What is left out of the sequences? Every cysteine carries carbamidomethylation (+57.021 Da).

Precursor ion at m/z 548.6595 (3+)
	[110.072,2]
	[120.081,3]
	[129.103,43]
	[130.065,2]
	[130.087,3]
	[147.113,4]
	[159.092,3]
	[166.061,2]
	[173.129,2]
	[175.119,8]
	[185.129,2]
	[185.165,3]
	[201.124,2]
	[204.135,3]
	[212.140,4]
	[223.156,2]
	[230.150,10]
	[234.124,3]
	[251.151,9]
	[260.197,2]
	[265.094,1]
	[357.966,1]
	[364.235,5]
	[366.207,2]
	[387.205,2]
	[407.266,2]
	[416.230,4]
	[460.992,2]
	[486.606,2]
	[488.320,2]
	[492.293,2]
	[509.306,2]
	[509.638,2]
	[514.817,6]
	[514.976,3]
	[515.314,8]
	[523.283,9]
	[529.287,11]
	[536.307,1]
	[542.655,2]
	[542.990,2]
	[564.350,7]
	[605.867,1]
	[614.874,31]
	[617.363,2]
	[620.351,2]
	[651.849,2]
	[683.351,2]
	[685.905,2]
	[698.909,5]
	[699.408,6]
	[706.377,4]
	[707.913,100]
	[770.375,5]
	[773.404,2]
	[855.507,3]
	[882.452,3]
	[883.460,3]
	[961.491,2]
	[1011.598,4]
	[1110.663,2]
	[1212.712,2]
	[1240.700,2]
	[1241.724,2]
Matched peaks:
175.119 → y1
488.320 → y4
617.363 → y5
514.817 → y9++
564.350 → y10++
614.874 → y11++
707.913 → y12++
514.976 → y13+++
230.150 → b2
416.230 → b3
855.507 → y7-NH3
1011.598 → y9-NH3
1110.663 → y10-NH3
605.867 → y11-H2O++
698.909 → y12-H2O++
212.140 → b2-H2O
542.655 → prec-H2O+++
173.129 → int(TV-CO)
201.124 → int(TV)
387.205 → int(WTV)
159.092 → immonium W
542.990 → prec-H2O+++ isotope
699.408 → y12-H2O++ isotope
Best match: TKWTVGVVRESIIR (99%)
Error: +2.9 ppm
Matched intensity: 56%
Protein: E3 ubiquitin-protein ligase TRIM69 (TRIM69, Q86WT6)
Residues: 388-401

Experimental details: The sample is from Homo sapiens. The digest was prepared with trypsin. Peptide fragmentation: HCD.